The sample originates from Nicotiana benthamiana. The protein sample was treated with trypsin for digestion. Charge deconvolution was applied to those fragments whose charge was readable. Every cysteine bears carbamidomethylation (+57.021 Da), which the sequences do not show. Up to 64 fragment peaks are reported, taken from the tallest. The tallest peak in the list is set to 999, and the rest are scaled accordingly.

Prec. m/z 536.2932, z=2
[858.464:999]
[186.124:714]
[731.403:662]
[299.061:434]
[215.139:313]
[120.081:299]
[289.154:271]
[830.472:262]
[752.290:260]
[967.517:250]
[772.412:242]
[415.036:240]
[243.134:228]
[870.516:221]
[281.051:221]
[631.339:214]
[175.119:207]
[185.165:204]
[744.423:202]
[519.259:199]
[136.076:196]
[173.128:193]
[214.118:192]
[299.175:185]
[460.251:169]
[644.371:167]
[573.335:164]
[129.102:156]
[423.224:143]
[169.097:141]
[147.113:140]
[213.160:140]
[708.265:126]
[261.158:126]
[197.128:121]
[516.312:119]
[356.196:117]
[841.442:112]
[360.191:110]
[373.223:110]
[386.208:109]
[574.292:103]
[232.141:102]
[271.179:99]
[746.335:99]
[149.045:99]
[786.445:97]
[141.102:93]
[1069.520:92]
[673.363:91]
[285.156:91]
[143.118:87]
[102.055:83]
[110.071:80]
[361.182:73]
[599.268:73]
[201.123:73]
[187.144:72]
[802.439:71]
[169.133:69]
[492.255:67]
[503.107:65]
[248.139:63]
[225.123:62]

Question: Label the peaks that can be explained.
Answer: 175.119 [y1], 516.312 [y4], 631.339 [y5], 744.423 [y6], 858.464 [y7], 214.118 [b2], 841.442 [y7-NH3], 186.124 [a2], 102.055 [E immonium]

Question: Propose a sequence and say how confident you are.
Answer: NVNLDEIVR
Conf.: firm, 99%
Other contenders: -

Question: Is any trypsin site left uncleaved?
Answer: Count: 0.

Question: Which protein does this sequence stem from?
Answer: Serine/threonine-protein kinase STN8, chloroplastic (LOC107812346, A0A1S4BVJ6, Nicotiana tabacum), residues 155 to 163.

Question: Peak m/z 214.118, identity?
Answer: It is b2 at m/z 214.118: the first 2 residues (NV), charge 1+.

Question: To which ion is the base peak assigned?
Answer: The peak at m/z 858.464 is y7: the last 7 residues (NLDEIVR), charge 1+.